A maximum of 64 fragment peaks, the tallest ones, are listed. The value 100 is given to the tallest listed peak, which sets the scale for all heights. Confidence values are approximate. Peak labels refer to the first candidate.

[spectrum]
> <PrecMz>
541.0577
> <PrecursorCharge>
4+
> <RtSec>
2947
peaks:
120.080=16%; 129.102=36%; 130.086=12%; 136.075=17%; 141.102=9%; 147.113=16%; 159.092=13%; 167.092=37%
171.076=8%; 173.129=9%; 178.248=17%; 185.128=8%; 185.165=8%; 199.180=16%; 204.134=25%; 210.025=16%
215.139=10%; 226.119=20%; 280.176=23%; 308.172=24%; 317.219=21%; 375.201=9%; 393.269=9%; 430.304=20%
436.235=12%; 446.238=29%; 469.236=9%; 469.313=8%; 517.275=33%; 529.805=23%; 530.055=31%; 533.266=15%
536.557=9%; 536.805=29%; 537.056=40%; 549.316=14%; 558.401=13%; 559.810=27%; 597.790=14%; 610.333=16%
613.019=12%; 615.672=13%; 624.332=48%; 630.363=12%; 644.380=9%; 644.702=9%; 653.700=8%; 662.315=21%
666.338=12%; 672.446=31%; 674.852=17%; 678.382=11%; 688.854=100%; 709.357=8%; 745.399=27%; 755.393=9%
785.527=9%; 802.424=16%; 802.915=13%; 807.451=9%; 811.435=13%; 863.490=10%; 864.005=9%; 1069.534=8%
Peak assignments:
m/z 129.102: y1-H2O
m/z 130.086: y1-NH3
m/z 147.113: y1
m/z 167.092: a1
m/z 185.128: LA internal
m/z 204.134: y2
m/z 280.176: a2
m/z 308.172: b2
m/z 317.219: y3
m/z 393.269: y7^2
m/z 430.304: y4
m/z 436.235: b3
m/z 469.313: LNKL internal
m/z 536.557: precursor-H2O^4
m/z 536.805: precursor-NH3^4
m/z 537.056: precursor-NH3^4 13C
m/z 549.316: b4
m/z 558.401: y5
m/z 559.810: b9^2
m/z 615.672: b15^3
m/z 624.332: b10^2
m/z 672.446: y6
m/z 688.854: b11^2
m/z 745.399: b12^2
m/z 785.527: y7
m/z 802.424: b13^2
m/z 863.490: y15^2
Best match: (+57.02)-HLQLAIRNDEELNKLLGK 45% or H(+57.02)LQLAIRNDEELNKLLGK 30% or another sequence or form 25%
The doubt is over which residue is modified.

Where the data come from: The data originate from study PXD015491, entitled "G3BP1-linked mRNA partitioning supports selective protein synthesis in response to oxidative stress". Taxon: Homo sapiens. Experimental condition: strain: PC-3; material: cells; extract: streptavidin pull-down of APEX-biotinylated proteins; silac mix: light empty-vector APEX control and heavy APEX-G3BP1. Protease for the digest: trypsin. Data were collected with HCD fragmentation on Orbitrap Fusion Lumos.